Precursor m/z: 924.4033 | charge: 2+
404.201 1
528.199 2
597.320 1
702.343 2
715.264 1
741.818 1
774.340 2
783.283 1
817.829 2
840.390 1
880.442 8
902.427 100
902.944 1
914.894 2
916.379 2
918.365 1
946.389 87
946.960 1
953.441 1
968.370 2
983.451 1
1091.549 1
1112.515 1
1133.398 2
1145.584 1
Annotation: -
Peptide matches: not identified
Observed mass: 1846.792 Da

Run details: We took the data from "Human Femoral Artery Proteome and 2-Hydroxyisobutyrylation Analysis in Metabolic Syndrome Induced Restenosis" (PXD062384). Sample: Homo sapiens. Digestion: trypsin. Data were collected on timsTOF Pro. The peak lists were processed by MaxQuant, which moves fragments of known charge to their 1+ m/z.